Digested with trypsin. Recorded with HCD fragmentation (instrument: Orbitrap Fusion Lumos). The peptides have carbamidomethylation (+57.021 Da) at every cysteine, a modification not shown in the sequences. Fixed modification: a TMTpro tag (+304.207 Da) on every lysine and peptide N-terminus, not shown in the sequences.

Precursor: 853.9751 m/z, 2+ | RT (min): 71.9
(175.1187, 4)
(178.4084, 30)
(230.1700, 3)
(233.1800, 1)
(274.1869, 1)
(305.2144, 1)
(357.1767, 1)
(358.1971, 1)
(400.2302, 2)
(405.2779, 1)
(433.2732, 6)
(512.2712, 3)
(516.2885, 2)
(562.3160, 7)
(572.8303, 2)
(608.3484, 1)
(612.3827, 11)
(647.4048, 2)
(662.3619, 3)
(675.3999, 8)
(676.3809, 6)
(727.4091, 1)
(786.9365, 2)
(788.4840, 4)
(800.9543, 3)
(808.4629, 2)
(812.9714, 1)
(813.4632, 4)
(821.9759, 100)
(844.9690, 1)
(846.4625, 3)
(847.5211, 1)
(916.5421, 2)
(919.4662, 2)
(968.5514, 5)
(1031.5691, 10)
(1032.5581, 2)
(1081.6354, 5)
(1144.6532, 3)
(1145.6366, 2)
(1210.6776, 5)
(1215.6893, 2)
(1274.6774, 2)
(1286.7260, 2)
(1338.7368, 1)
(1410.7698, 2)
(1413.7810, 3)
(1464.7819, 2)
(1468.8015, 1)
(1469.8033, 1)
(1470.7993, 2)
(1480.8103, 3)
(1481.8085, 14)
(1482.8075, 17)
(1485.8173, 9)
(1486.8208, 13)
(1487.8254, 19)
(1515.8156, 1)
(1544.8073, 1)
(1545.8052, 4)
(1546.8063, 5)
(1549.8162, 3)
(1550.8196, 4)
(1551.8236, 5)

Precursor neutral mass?
1705.936 Da, found by subtracting 1.00728 from the m/z and multiplying the difference by 2.

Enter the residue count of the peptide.
Its length is 12 residues.

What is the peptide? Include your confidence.
QEIIQDLAAM(+15.99)VR, 95%

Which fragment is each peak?
175.1187 = y1, 274.1869 = y2, 676.3809 = y6, 919.4662 = y8, 1032.5581 = y9, 1145.6366 = y10, 1274.6774 = y11, 433.2732 = b1, 562.3160 = b2, 675.3999 = b3, 788.4840 = b4, 916.5421 = b5, 1031.5691 = b6, 1144.6532 = b7, 1215.6893 = b8, 1286.7260 = b9, 612.3827 = y6-CH4SO, 727.4091 = y7-CH4SO, 968.5514 = y9-CH4SO, 1081.6354 = y10-CH4SO, 1210.6776 = y11-CH4SO, 1515.8156 = b11-NH3, 405.2779 = a1, 647.4048 = a3, 821.9759 = precursor-CH4SO^2, 844.9690 = precursor-H2O^2, 305.2144 = whole tag

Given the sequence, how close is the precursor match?
That is an error of -0.1 ppm, since the calculated m/z is 853.9751.

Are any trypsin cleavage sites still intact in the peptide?
Missed cleavages: none.

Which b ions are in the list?
b1, b2, b3, b4, b5, b6, b7, b8 and b9.